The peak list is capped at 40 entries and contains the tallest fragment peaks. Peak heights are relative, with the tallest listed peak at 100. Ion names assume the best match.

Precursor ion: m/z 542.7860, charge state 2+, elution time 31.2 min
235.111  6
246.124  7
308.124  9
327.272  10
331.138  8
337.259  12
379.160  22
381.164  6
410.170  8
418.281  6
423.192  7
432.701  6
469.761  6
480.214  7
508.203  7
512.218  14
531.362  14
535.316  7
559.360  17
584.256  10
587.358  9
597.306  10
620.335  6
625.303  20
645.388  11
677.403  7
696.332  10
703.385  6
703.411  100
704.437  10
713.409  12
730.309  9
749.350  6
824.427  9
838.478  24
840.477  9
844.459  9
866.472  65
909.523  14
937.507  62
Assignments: 308.12: internal SGY; 327.27: a3; 337.26: b3-H2O; 379.16: internal SGYA; 508.20: y5-H2O; 531.36: a5; 559.36: b5; 703.41: b7; 730.31: y7; 838.48: a8; 866.47: b8; 937.51: b9
First choice: KIIGFSGYAE (prob. 0.99)
Calculated mass: 1083.5601 Da; Matched intensity: 59%; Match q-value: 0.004; Observed mass: 1083.557 Da

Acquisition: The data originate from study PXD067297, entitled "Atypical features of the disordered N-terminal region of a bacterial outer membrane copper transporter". Material from Caulobacter vibrioides NA1000 was analysed. Recorded for this sample: strain: NA1000; medium: PYE. The enzyme used for digestion was trypsin. Spectra were acquired on timsTOF Pro.